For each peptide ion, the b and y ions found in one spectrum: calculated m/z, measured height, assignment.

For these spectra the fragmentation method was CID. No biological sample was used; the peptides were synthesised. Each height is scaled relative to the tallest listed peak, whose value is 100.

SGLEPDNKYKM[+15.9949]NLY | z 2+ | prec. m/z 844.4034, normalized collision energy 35
258.145 = 7.0 b3+
295.165 = 2.0 y2+
387.187 = 23.0 b4+
409.208 = 2.0 y3+
484.240 = 2.0 b5+
502.738 = 2.0 b9++
545.273 = 4.0 y8++
556.244 = 4.0 y4+
599.267 = 11.0 b6+
602.787 = 2.0 y9++
640.303 = 4.0 b11++
651.313 = 67.0 y10++
684.339 = 10.0 y5+
697.324 = 21.0 b12++
713.310 = 14.0 b7+
715.835 = 7.0 y11++
753.867 = 100.0 b13++
772.377 = 6.0 y12++
800.887 = 3.0 y13++
975.497 = 5.0 y7+
1004.468 = 14.0 b9+
1089.540 = 15.0 y8+
1132.563 = 17.0 b10+
1204.567 = 2.0 y9+
1279.599 = 4.0 b11+
1301.620 = 37.0 y10+
1430.662 = 2.0 y11+

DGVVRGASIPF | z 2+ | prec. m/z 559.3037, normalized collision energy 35
263.139 = 57.0 y2+
264.150 = 6.0 b5++
272.124 = 1.0 b3+
376.223 = 3.0 y3+
423.745 = 4.0 y8++
463.255 = 3.0 y4+
476.764 = 7.0 b10++
527.294 = 2.0 b5+
655.352 = 4.0 b7+
742.384 = 4.0 b8+
747.415 = 2.0 y7+
846.483 = 3.0 y8+
855.468 = 100.0 b9+

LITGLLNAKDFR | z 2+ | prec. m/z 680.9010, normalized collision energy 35
227.175 = 2.0 b2+
322.187 = 57.0 y2+
385.245 = 3.0 b4+
432.240 = 1.0 y7++
437.214 = 3.0 y3+
488.782 = 1.0 y8++
498.329 = 4.0 b5+
517.293 = 3.0 y9++
565.309 = 4.0 y4+
567.817 = 100.0 y10++
593.845 = 2.0 b11++
611.413 = 3.0 b6+
624.359 = 4.0 y11++
636.346 = 4.0 y5+
750.389 = 13.0 y6+
796.493 = 4.0 b8+
863.473 = 13.0 y7+
924.588 = 2.0 b9+
976.557 = 2.0 y8+
1033.579 = 5.0 y9+
1039.615 = 75.0 b10+
1134.627 = 15.0 y10+
1186.683 = 2.0 b11+

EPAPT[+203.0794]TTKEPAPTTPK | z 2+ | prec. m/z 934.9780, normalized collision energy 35
298.140 = 1.0 b3+
345.213 = 3.0 y3+
446.261 = 2.0 y4+
535.298 = 1.0 y10++
543.314 = 21.0 y5+
614.351 = 1.0 y6+
663.825 = 3.0 b11++
699.320 = 1.0 b5+
711.404 = 50.0 y7+
712.351 = 13.0 b12++
786.412 = 71.0 y13++
813.399 = 5.0 b14++
821.930 = 26.0 y14++
840.446 = 23.0 y8+
861.925 = 1.0 b15++
870.457 = 100.0 y15++
968.541 = 7.0 y9+
1029.510 = 4.0 b8+
1069.589 = 10.0 y10+
1158.552 = 9.0 b9+
1170.636 = 12.0 y11+
1255.605 = 2.0 b10+
1326.642 = 6.0 b11+
1423.695 = 2.0 b12+
1474.764 = 2.0 y12+
1524.743 = 2.0 b13+
1571.816 = 6.0 y13+
1625.791 = 4.0 b14+

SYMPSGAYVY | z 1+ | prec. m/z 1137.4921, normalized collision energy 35
444.213 = 2.0 y3+
623.249 = 2.0 b6+
659.304 = 2.0 y6+
694.286 = 14.0 b7+
756.356 = 76.0 y7+
857.350 = 32.0 b8+
887.397 = 33.0 y8+
956.418 = 100.0 b9+

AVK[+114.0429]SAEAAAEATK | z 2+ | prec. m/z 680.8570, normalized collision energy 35
248.160 = 2.0 y2+
319.198 = 4.0 y3+
331.179 = 2.0 y7++
386.203 = 2.0 b7++
413.251 = 37.0 b3+
421.722 = 1.0 b8++
448.240 = 8.0 y4+
457.241 = 4.0 b9++
474.735 = 1.0 y10++
500.283 = 6.0 b4+
519.277 = 12.0 y5+
521.762 = 2.0 b10++
557.280 = 1.0 b11++
571.320 = 7.0 b5+
590.314 = 12.0 y6+
595.804 = 100.0 y11++
607.804 = 4.0 b12++
645.338 = 8.0 y12++
661.352 = 16.0 y7+
700.362 = 3.0 b6+
771.400 = 4.0 b7+
790.394 = 12.0 y8+
842.437 = 7.0 b8+
861.431 = 17.0 y9+
913.474 = 6.0 b9+
948.463 = 56.0 y10+
1042.516 = 4.0 b10+
1113.553 = 4.0 b11+
1190.601 = 4.0 y11+
1214.601 = 6.0 b12+

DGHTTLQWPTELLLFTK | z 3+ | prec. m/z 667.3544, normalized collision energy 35
248.160 = 3.0 y2+
310.115 = 1.0 b3+
377.180 = 8.0 b7++
395.229 = 19.0 y3+
470.220 = 45.0 b8++
508.313 = 16.0 y4+
512.210 = 2.0 b5+
518.746 = 12.0 b9++
531.316 = 100.0 y9++
569.270 = 4.0 b10++
621.397 = 12.0 y5+
624.355 = 42.0 y10++
625.294 = 10.0 b6+
633.791 = 9.0 b11++
688.385 = 2.0 y11++
690.333 = 14.0 b12++
734.481 = 9.0 y6+
746.875 = 26.0 b13++
753.353 = 47.0 b7+
803.417 = 31.0 b14++
863.524 = 7.0 y7+
876.951 = 16.0 b15++
927.475 = 9.0 b16++
939.432 = 67.0 b8+
964.571 = 10.0 y8+
1061.624 = 43.0 y9+
1247.703 = 5.0 y10+

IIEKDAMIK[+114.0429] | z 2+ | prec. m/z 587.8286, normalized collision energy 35
227.175 = 11.0 b2+
242.660 = 4.0 b4++
261.156 = 72.0 y1+
288.662 = 2.0 y4++
356.218 = 5.0 b3+
374.240 = 44.0 y2+
401.212 = 2.0 b7++
457.754 = 1.0 b8++
474.745 = 6.0 y7++
484.313 = 3.0 b4+
505.280 = 12.0 y3+
531.287 = 29.0 y8++
576.317 = 7.0 y4+
599.340 = 5.0 b5+
670.377 = 15.0 b6+
691.344 = 7.0 y5+
801.417 = 43.0 b7+
819.439 = 10.0 y6+
914.502 = 100.0 b8+
948.482 = 46.0 y7+
1061.566 = 2.0 y8+

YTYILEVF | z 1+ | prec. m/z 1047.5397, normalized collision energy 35
507.281 = 2.0 y4+
541.266 = 5.0 b4+
620.365 = 6.0 y5+
654.350 = 6.0 b5+
783.429 = 32.0 y6+
882.461 = 100.0 b7+

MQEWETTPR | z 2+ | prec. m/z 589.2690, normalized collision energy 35
175.119 = 1.0 y1+
260.106 = 30.0 b2+
272.172 = 22.0 y2+
373.219 = 18.0 y3+
389.149 = 25.0 b3+
474.267 = 27.0 y4+
523.749 = 8.0 y8++
575.228 = 10.0 b4+
603.310 = 29.0 y5+
704.271 = 10.0 b5+
789.389 = 52.0 y6+
805.319 = 8.0 b6+
906.366 = 9.0 b7+
918.432 = 100.0 y7+
1046.490 = 6.0 y8+